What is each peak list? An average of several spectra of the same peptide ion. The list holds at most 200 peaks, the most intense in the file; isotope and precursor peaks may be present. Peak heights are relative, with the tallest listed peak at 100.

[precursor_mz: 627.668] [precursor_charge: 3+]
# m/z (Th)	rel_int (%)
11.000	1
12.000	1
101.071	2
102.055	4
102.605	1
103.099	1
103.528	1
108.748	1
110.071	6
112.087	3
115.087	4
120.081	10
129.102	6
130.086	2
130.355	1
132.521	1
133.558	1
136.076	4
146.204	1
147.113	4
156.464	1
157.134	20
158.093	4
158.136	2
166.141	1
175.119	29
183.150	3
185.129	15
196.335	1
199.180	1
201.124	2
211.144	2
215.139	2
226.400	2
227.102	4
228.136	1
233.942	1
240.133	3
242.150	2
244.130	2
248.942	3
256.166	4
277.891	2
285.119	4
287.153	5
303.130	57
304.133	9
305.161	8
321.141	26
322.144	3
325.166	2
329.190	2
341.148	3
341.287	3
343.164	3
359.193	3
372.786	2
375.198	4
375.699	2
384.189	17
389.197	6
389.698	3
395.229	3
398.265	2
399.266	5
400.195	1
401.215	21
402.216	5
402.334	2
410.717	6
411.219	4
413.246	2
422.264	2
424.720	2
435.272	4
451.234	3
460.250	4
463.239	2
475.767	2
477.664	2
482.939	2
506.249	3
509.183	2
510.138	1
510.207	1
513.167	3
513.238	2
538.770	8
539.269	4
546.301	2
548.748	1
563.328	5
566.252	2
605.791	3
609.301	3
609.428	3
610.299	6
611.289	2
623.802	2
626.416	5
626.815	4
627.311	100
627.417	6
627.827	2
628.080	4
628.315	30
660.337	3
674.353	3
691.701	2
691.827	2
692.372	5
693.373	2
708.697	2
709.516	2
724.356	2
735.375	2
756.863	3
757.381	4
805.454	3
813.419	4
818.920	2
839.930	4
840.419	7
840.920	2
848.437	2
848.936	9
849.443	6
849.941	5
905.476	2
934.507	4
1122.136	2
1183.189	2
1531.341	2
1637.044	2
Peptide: ALALLEQAVEIEQLFR plus a potassium ion in place of a proton (+37.956 Da), site not determined (99%)
Source protein: Uncharacterized HTH-type transcriptional regulator YeiE (yeiE, P0ACR4) | Protein's organism: Escherichia coli
Explained peaks: 101.071 imm Q; 102.055 imm E; 112.087 imm R-17; 120.081 imm F; 157.134 a2; 158.093 y1-17; 158.136 a2 isotope; 175.119 y1; 185.129 b2; 256.166 b3; 305.161 y2-17; 413.246 internal AVEI; 435.272 y3; 546.301 y4-17; 563.328 y4; 691.827 y11-17^2+; 692.372 y5; 693.373 y5 isotope; 805.454 y6; 813.419 y13^2+; 839.930 y14-18^2+; 840.419 y14-17^2+; 840.920 y14-17^2+ isotope; 848.437 b8; 848.936 y14^2+; 849.443 y14^2+ isotope; 849.941 y14^2+ 2nd isotope; 905.476 y15^2+; 934.507 y7

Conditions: The sample under study is from Escherichia coli. Precursors were fragmented using HCD.